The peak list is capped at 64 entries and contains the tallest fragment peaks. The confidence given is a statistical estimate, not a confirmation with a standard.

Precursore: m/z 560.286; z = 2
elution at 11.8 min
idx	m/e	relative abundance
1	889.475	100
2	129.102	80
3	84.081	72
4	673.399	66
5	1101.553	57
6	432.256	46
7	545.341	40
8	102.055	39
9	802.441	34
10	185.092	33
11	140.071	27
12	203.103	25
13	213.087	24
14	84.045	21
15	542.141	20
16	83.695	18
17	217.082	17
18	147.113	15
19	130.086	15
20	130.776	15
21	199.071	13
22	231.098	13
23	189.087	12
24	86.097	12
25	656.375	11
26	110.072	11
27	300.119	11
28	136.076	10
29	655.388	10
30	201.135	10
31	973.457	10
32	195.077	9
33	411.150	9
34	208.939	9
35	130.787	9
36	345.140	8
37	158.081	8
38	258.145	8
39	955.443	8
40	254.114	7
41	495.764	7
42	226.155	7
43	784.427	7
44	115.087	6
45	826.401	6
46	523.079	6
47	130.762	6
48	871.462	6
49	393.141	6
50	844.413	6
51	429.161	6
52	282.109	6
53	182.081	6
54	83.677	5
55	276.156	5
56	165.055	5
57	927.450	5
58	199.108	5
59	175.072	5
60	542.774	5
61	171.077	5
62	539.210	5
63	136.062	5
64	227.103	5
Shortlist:
1. ETSEQIREK: confident
Formula: C45H78N14O19
Share of listed intensity explained: 69%
Bond coverage: 8 of 8
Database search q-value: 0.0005
Residues the ladder does not order: none
Fragment annotation: 84.045 is imm. E-H2O, 84.081 is imm. K-NH3, 86.097 is imm. L/I, 102.055 is a1, 129.102 is y1-H2O, 130.086 is y1-NH3, 147.113 is y1, 171.077 is int TS-H2O, 189.087 is int TS, 199.071 is int SE-H2O, 203.103 is a2, 213.087 is b2-H2O, 217.082 is int SE, 231.098 is b2, 258.145 is y2-H2O, 276.156 is y2, 300.119 is b3-H2O, 345.140 is int SEQ, 429.161 is b4-H2O, 432.256 is y3, 495.764 is y8^2, 545.341 is y4, 655.388 is y5-H2O, 656.375 is y5-NH3, 673.399 is y5, 784.427 is y6-H2O, 802.441 is y6, 826.401 is b7-H2O, 844.413 is b7, 871.462 is y7-H2O, 889.475 is y7, 955.443 is b8-H2O, 973.457 is b8

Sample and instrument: Derived from Homo sapiens. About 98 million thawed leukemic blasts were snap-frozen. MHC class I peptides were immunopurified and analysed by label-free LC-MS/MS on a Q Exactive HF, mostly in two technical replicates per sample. Protease digestion: not performed. Acquisition was done on Q Exactive HF.